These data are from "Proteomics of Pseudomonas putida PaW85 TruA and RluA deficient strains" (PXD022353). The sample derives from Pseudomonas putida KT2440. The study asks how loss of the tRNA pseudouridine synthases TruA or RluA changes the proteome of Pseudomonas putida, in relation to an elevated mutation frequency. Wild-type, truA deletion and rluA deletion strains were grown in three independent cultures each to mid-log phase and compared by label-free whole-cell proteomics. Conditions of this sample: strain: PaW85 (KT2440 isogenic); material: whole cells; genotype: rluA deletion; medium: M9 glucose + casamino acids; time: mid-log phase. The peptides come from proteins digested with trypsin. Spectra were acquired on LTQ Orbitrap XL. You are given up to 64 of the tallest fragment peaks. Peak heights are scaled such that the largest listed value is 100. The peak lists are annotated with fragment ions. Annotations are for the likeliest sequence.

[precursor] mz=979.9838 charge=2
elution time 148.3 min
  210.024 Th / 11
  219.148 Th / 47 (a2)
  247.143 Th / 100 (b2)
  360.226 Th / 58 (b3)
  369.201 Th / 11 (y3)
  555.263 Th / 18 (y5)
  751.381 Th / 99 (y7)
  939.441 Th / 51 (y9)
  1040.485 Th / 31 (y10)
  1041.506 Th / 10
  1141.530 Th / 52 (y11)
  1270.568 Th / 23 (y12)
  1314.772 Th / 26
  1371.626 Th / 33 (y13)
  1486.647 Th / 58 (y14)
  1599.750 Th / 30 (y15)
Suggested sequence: FVILDTETTGMPVGEGHR
Assignment confidence: confident
Modifications: none | Chemical formula: C85H135N23O28S | Explained intensity: 93% | Cleavages seen: 11 of 17 | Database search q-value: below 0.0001 | Order taken from the database: F1-V2, G10-M11, P12-V13, G14-E15, G16-R18